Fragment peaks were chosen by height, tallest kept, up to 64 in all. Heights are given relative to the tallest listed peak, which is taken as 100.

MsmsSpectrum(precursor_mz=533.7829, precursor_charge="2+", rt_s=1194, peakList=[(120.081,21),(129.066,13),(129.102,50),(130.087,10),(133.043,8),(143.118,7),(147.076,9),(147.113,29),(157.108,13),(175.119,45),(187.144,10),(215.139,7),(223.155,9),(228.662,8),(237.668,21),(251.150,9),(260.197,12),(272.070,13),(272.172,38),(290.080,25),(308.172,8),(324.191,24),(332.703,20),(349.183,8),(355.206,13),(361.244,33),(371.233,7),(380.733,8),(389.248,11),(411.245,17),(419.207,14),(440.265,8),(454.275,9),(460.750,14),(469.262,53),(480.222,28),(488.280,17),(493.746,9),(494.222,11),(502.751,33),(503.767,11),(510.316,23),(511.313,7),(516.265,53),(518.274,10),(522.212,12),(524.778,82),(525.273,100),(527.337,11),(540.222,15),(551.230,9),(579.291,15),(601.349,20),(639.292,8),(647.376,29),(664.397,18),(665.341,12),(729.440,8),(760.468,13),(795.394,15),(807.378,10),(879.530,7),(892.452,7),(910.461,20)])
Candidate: EC(+57.02)LHVRPR
Estimated confidence: 99%
Theoretical neutral mass: 1065.5502 Da
Mass error: +1.0 ppm
Intensity explained: 52%
Cleavages seen: 7 of 7
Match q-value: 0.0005
Protein's organism: Dicentrarchus labrax
Measured neutral mass: 1065.551 Da
Residues the ladder does not order: none
Peaks accounted for: y1 (175.119); y2 (272.172); y4 (527.337); y5 (664.397); y5^2+ (332.703); y6^2+ (389.248); y7^2+ (469.262); b2 (290.080); b4 (540.222); b5 (639.292); b6 (795.394); b7 (892.452); y1-H2O (157.108); y3-NH3 (411.245); y4-NH3 (510.316); y5-NH3 (647.376); y5-NH3^2+ (324.191); y6-NH3^2+ (380.733); y7-NH3^2+ (460.750); b2-H2O (272.070); b4-H2O (522.212); parent-H2O^2+ (524.778); parent-NH3^2+ (525.273); int LH-CO (223.155); int LH (251.150); imm C(cam) (133.043)

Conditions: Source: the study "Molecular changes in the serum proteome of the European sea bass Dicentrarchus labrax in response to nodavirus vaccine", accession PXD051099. The sample is from Dicentrarchus labrax. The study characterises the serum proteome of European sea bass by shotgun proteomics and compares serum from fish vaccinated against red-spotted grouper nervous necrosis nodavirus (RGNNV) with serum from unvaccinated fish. The sample: material: blood serum. The digesting enzyme was trypsin. What were the spectra measured on? Orbitrap Exploris 480.